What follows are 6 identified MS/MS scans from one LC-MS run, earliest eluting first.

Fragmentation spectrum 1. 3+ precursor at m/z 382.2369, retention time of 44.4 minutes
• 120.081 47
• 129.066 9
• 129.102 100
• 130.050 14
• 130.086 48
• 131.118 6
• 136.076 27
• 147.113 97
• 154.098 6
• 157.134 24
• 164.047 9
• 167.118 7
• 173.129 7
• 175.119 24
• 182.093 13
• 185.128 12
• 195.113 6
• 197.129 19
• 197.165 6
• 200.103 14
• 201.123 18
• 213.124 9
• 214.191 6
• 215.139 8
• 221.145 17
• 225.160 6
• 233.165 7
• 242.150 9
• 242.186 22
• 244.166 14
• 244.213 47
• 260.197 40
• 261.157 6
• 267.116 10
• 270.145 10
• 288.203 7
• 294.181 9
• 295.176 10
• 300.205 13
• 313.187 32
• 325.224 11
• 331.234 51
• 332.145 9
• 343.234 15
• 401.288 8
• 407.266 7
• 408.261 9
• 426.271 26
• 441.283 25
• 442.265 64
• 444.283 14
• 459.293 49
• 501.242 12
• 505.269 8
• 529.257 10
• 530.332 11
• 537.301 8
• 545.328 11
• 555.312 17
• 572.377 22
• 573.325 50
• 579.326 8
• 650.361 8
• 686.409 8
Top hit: KLTTEIQALK
Confidence: 0.99
Theoretical neutral mass: 1143.6863 Da | Explained intensity: 65% | Organism: Entamoeba histolytica
Marked peaks: 129.102 (y1-H2O) | 130.086 (y1-NH3) | 147.113 (y1) | 157.134 (AL-CO internal) | 185.128 (AL internal) | 197.129 (LT-H2O internal) | 200.103 (QA internal) | 214.191 (a2) | 215.139 (LT internal) | 225.160 (b2-NH3) | 242.150 (IQ internal) | 242.186 (b2) | 260.197 (y2) | 313.187 (IQA internal) | 325.224 (b3-H2O) | 331.234 (y3) | 332.145 (TTE internal) | 343.234 (b3) | 426.271 (b4-H2O) | 441.283 (y4-H2O) | 442.265 (y4-NH3) | 444.283 (b4) | 459.293 (y4) | 545.328 (a5) | 555.312 (b5-H2O) | 572.377 (y5) | 573.325 (b5) | 686.409 (b6)

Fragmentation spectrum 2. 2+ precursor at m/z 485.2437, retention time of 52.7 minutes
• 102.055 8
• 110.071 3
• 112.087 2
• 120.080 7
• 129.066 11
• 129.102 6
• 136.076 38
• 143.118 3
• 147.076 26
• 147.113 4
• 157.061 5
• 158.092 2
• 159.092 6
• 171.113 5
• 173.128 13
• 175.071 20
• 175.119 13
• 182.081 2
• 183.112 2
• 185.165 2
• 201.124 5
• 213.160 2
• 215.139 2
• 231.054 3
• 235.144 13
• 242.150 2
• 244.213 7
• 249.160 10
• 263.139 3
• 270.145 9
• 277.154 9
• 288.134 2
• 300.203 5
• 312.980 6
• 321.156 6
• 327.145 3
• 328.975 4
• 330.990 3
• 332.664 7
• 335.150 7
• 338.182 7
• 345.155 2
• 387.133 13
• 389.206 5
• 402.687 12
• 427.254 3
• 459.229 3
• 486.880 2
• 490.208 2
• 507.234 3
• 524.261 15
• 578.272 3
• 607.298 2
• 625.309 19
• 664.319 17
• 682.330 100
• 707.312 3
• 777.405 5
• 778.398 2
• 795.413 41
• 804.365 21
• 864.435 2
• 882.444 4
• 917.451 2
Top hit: SSLGTWYR
Confidence: 0.99
Theoretical neutral mass: 968.4716 Da | Explained intensity: 68% | Organism: Entamoeba histolytica
Marked peaks: 112.087 (immonium R-NH3) | 136.076 (immonium Y) | 143.118 (LG-CO internal) | 147.076 (a2) | 157.061 (b2-H2O) | 158.092 (y1-NH3) | 159.092 (immonium W) | 171.113 (LG internal) | 173.128 (SL-CO internal) | 175.071 (b2) | 175.119 (y1) | 183.112 (SL-H2O internal) | 201.124 (SL internal) | 270.145 (b3-H2O) | 288.134 (TW internal) | 321.156 (y2-NH3) | 327.145 (GTW-H2O internal) | 332.664 (y5-H2O++) | 338.182 (y2) | 345.155 (GTW internal) | 389.206 (y6-H2O++) | 507.234 (y3-NH3) | 524.261 (y3) | 607.298 (y4-H2O) | 625.309 (y4) | 664.319 (y5-H2O) | 682.330 (y5) | 777.405 (y6-H2O) | 795.413 (y6) | 864.435 (y7-H2O) | 882.444 (y7)
Further peaks fit a co-eluting peptide: YVIYIPEKDC[Carbamidomethyl]R (3+), giving 263.139 (b2) | 335.150 (y2) | 578.272 (y4) | 707.312 (y5) | 804.365 (y6) | 917.451 (y7)

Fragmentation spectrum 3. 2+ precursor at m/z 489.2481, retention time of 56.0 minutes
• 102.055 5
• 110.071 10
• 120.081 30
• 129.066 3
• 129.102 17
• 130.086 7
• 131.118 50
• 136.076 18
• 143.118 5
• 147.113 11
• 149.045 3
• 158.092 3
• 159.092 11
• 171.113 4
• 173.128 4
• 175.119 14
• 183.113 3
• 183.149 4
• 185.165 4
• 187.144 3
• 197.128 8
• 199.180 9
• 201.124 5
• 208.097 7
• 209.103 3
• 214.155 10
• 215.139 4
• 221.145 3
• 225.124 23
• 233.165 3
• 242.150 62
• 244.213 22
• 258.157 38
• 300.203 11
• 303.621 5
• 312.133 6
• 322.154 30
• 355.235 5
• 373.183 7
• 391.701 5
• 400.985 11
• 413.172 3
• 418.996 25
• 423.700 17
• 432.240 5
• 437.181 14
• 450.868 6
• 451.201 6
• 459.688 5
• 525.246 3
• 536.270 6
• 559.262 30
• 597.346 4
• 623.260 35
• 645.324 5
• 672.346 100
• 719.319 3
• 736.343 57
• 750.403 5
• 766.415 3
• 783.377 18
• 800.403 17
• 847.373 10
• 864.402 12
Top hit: IQLWDM[Oxidation]R
Confidence: 0.99
Theoretical neutral mass: 976.4800 Da | Explained intensity: 58% | Organism: Entamoeba histolytica
Marked peaks: 158.092 (y1-NH3) | 159.092 (immonium W) | 175.119 (y1) | 214.155 (a2) | 225.124 (b2-NH3) | 242.150 (b2) | 258.157 (y2-CH4SO) | 303.621 (y4-NH3++) | 312.133 (y4++) | 322.154 (y2) | 355.235 (b3) | 373.183 (y3-CH4SO) | 423.700 (y6-H2O++) | 437.181 (y3) | 559.262 (y4-CH4SO) | 623.260 (y4) | 672.346 (y5-CH4SO) | 719.319 (y5-NH3) | 736.343 (y5) | 800.403 (y6-CH4SO) | 847.373 (y6-NH3) | 864.402 (y6)

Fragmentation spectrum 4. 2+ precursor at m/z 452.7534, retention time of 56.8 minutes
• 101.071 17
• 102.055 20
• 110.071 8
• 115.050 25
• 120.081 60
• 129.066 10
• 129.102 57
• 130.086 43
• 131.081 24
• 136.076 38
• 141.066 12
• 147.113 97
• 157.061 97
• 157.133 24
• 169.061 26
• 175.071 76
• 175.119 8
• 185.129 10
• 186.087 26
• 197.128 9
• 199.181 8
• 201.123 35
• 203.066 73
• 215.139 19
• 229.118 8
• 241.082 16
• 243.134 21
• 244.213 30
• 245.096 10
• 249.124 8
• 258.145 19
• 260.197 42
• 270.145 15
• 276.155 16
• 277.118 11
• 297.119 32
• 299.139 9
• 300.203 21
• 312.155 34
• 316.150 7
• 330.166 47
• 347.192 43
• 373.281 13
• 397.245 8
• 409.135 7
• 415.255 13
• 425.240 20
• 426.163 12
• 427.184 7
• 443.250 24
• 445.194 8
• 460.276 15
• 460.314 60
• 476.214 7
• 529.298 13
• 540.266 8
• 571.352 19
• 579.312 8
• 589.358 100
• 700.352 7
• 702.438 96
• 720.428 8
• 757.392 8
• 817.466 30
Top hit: SDIESLIK
Confidence: 0.99
Theoretical neutral mass: 903.4913 Da | Explained intensity: 49% | Organism: Entamoeba histolytica
Marked peaks: 102.055 (immonium E) | 129.102 (y1-H2O) | 130.086 (y1-NH3) | 147.113 (y1) | 175.071 (a2) | 203.066 (b2) | 260.197 (y2) | 312.155 (IES-H2O internal) | 316.150 (b3) | 330.166 (IES internal) | 373.281 (y3) | 427.184 (b4-H2O) | 443.250 (IESL internal) | 445.194 (b4) | 460.314 (y4) | 589.358 (y5) | 702.438 (y6) | 817.466 (y7)

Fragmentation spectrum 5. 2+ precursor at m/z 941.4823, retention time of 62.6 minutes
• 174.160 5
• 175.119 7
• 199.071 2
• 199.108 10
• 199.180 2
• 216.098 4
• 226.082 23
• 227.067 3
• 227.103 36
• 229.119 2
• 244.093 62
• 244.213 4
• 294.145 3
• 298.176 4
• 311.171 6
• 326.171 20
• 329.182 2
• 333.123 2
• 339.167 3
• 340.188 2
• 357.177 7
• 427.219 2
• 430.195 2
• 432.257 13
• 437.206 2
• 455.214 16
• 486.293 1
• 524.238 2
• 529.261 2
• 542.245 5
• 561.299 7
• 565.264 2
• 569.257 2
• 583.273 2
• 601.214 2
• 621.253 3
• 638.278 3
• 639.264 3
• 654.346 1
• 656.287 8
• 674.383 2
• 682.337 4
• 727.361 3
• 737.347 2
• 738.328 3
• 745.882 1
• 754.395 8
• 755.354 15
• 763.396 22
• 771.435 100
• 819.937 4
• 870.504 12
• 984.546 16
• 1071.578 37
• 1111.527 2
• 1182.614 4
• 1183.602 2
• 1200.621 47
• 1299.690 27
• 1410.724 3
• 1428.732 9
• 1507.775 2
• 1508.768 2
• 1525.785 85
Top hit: ENIPEVESNVPIEGSIR
Confidence: 0.99
Theoretical neutral mass: 1880.9480 Da | Explained intensity: 89% | Organism: Entamoeba histolytica
Marked peaks: 175.119 (y1) | 199.108 (PE-CO internal) | 216.098 (a2) | 226.082 (b2-H2O) | 227.067 (b2-NH3) | 227.103 (PE internal) | 229.119 (EV internal) | 244.093 (b2) | 311.171 (NVP internal) | 326.171 (PEV internal) | 329.182 (a3) | 339.167 (b3-H2O) | 340.188 (IPE internal) | 357.177 (b3) | 430.195 (VESN internal) | 432.257 (y4) | 437.206 (b4-NH3) | 455.214 (PEVE internal) | 542.245 (PEVES internal) | 561.299 (y5) | 565.264 (b5-H2O) | 583.273 (b5) | 654.346 (a6) | 656.287 (PEVESN internal) | 674.383 (y6) | 682.337 (b6) | 763.396 (y14++) | 771.435 (y7) | 819.937 (y15++) | 870.504 (y8) | 984.546 (y9) | 1071.578 (y10) | 1111.527 (b10) | 1182.614 (y11-H2O) | 1183.602 (y11-NH3) | 1200.621 (y11) | 1299.690 (y12) | 1410.724 (y13-H2O) | 1428.732 (y13) | 1507.775 (y14-H2O) | 1508.768 (y14-NH3) | 1525.785 (y14)

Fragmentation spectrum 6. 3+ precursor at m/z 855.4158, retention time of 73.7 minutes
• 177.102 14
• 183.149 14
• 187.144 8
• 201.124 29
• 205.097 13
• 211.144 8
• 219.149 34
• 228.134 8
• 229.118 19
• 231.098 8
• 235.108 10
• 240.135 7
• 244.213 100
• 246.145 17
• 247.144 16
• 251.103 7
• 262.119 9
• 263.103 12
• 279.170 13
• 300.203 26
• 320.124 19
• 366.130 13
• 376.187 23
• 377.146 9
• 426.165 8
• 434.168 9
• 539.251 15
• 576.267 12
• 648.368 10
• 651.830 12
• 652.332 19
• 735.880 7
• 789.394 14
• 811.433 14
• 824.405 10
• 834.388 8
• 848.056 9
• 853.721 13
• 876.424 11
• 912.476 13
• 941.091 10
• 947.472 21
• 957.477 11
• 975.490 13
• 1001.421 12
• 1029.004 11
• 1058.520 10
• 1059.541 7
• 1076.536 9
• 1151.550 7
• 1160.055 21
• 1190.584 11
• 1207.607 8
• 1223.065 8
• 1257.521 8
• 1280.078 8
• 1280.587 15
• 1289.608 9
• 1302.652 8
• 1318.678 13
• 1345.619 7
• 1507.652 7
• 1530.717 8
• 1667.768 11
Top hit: FVEYIHSVTNKPISYDYFDIN
Confidence: 0.99
Theoretical neutral mass: 2563.2271 Da | Explained intensity: 36% | Organism: Entamoeba histolytica
Marked peaks: 219.149 (a2) | 228.134 (y2-H2O) | 229.118 (y2-NH3) | 246.145 (y2) | 247.144 (b2) | 366.130 (SYD internal) | 376.187 (b3) | 426.165 (DYF internal) | 539.251 (b4) | 576.267 (PISYD internal) | 652.332 (b5) | 789.394 (b6) | 876.424 (b7) | 947.472 (b16++) | 957.477 (b8-H2O) | 975.490 (b8) | 1029.004 (b17++) | 1076.536 (b9) | 1160.055 (b19++) | 1190.584 (b10) | 1318.678 (b11)

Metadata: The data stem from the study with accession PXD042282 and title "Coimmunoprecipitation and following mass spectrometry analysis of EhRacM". This sample is of Entamoeba histolytica HM-1:IMSS origin. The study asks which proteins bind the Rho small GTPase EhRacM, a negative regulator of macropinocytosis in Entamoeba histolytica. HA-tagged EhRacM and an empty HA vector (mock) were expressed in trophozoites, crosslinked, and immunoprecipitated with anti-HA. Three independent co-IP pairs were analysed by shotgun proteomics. Experimental condition: strain: HM-1:IMSS; material: trophozoites; genotype: HA-EhRacM overexpression; treatment: DSP crosslinking; medium: BIS medium; extract: anti-HA co-immunoprecipitation eluate. Proteins were cut into peptides with trypsin. The measurements were made on Orbitrap Fusion Lumos.